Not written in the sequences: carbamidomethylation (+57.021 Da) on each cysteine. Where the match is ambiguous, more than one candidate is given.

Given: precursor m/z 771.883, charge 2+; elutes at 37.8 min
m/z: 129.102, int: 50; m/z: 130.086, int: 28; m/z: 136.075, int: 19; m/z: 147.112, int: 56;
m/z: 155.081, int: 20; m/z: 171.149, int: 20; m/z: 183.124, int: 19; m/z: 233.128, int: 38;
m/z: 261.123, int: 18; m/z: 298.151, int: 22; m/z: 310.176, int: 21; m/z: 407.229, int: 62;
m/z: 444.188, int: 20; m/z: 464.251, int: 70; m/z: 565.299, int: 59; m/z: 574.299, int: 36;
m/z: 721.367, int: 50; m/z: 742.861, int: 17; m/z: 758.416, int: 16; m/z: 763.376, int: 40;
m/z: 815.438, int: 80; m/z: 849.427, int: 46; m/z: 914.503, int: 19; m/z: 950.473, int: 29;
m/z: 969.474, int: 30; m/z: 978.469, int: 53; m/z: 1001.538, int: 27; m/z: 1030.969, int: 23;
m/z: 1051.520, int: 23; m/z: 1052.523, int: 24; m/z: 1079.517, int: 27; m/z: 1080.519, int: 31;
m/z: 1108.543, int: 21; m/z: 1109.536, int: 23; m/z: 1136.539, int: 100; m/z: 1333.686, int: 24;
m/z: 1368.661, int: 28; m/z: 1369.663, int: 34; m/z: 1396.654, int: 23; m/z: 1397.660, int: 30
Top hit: [Delta:H(2)C(2)]-RDYLFQETGPYK (85%)
Modified residues: an acetaldehyde adduct on the N-terminus; Matched intensity: 82%; Bond coverage: 10 of 11; Residues whose order the peaks leave open: Y3-L4
Identified fragments:
129.102,y1-18
130.086,y1-17
136.075,imm Y
147.112,y1
155.081,int GP
183.124,b1
233.128,int PY-28
261.123,int PY
298.151,b2
310.176,y2
407.229,y3
444.188,b3-17
464.251,y4
565.299,y5
574.299,b4
721.367,b5
763.376,precursor-17^2
849.427,b6
950.473,a7
969.474,y8
978.469,b7
1051.520,a8
1052.523,a8 iso1
1079.517,b8
1080.519,b8 iso1
1108.543,a9
1136.539,b9
1368.661,a11
1369.663,a11 iso1
1396.654,b11
1397.660,b11 iso1

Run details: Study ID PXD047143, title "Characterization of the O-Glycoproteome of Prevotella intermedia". The sample under study is from Prevotella intermedia ATCC 25611 = DSM 20706. Prevotella intermedia was fractionated into membrane, soluble, detergent-extracted inner membrane and outer membrane vesicle samples to characterise its O-glycoproteome. Some membrane and vesicle samples were partially deglycosylated with trifluoromethanesulfonic acid. Proteins were separated by SDS-PAGE into 12 gel segments, digested and analysed by LC-MS/MS. Cells lysed and fractionated; SDS-PAGE into 12 gel segments, in-gel trypsin digestion; Dionex UHPLC with Orbitrap Fusion Lumos, FAIMS, HCD/CID/ETD/EThcD. Conditions of this sample: strain: ATCC 25611. Proteins were cut into peptides with trypsin. Note that the instrument was Orbitrap Fusion Lumos.